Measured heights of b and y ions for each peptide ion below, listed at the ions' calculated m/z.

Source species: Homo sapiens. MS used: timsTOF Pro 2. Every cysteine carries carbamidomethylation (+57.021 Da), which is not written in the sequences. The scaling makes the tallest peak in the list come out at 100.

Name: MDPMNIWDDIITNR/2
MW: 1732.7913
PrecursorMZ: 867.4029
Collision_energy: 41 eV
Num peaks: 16
390.210 86 y(3)
475.168 56 b(4)
503.294 100 y(4)
589.211 52 b(5)
616.378 81 y(5)
702.295 74 b(6)
731.405 91 y(6)
846.432 89 y(7)
888.374 46 b(7)
1032.511 74 y(8)
1118.428 55 b(9)
1145.595 8 y(9)
1259.638 50 y(10)
1344.596 23 b(11)
1390.678 9 y(11)
1602.758 17 y(13)

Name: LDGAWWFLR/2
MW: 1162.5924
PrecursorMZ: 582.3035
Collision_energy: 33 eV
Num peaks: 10
286.140 32 b(3)
288.203 39 y(2)
357.177 53 b(4)
435.271 35 y(3)
621.351 76 y(4)
729.336 47 b(6)
807.430 88 y(5)
878.467 35 y(6)
935.489 100 y(7)
1050.516 11 y(8)

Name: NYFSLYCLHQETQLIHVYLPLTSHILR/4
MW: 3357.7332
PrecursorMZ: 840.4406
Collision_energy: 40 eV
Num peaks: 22
144.605 6 y(2)++
278.114 58 b(2)
425.182 100 b(3)
468.785 73 y(8)++
512.214 31 b(4)
538.346 50 y(4)
625.298 34 b(5)
625.378 42 y(5)
656.393 23 y(11)++
724.922 93 y(12)++
788.361 27 b(6)
839.510 32 y(7)
902.036 20 y(15)++
936.562 78 y(8)
955.959 54 b(15)++
1049.647 49 y(9)
1074.023 67 b(17)++
1149.640 27 y(19)++
1155.554 58 b(18)++
1212.710 15 y(10)
1311.778 30 y(11)
1326.594 22 b(10)

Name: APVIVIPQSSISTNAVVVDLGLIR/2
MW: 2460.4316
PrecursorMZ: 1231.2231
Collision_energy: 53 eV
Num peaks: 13
381.250 74 b(4)
480.318 79 b(5)
571.393 76 y(5)
593.402 72 b(6)
686.420 37 y(6)
785.488 35 y(7)
818.513 32 b(8)
884.556 31 y(8)
992.578 100 b(10)
1054.662 8 y(10)
1168.705 57 y(11)
1293.741 17 b(13)
1356.785 29 y(13)

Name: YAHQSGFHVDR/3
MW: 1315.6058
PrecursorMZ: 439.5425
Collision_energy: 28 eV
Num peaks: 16
365.685 64 y(6)++
389.214 39 y(3)
409.201 54 y(7)++
464.707 6 b(8)++
473.230 45 y(8)++
500.225 46 b(4)
526.273 69 y(4)
541.760 42 y(9)++
577.279 56 y(10)++
644.279 17 b(6)
673.342 100 y(5)
730.363 47 y(6)
791.347 27 b(7)
817.395 64 y(7)
928.406 38 b(8)
945.454 40 y(8)